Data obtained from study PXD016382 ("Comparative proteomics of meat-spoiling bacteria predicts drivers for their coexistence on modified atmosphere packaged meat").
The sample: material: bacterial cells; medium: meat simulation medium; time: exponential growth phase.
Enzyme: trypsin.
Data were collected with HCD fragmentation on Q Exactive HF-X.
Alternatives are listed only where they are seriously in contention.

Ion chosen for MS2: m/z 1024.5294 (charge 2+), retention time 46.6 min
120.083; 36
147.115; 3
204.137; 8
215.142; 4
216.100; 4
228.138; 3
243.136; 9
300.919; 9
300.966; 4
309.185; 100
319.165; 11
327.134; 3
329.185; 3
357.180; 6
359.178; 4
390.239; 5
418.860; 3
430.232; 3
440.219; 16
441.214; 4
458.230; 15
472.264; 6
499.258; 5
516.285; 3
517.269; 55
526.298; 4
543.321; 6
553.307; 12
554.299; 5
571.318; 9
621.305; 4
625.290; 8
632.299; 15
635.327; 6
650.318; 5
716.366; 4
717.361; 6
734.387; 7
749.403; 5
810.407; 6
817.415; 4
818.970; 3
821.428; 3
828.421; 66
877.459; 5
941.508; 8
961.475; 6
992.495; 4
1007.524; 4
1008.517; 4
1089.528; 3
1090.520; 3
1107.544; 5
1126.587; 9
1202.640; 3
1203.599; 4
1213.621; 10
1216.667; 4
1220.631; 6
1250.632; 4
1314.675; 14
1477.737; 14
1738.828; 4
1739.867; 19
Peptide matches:
1. IENTLYTSGQIPVDPTN[+0.9840]GK, 98%
Monoisotopic mass: 2047.0110 Da
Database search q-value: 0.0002
Observed mass: 2047.044 Da
Assigned peaks:
y8 828.421
y5 517.269
b4-H2O 440.219
y6 632.299
b4 458.230
y13 1314.675
y14 1477.737
b5-H2O 553.307
y3 319.165
y12 1213.621
b2 243.136
b5 571.318
y11 1126.587
PVDPTN[+0.9840] internal 625.290
y2 204.137
y9 941.508
b6 734.387
b11 1220.631
a5 543.321
b9-H2O 961.475
y8-H2O 810.407
b6-NH3 717.361
b3 357.180
y5-H2O 499.258
b10 1107.544
b11-NH3 1203.599
NT internal 216.100
a2 215.142
b6-H2O 716.366
b7-H2O 817.415
y1 147.115
b10-NH3 1090.520
a3 329.185
a4 430.232
b10-H2O 1089.528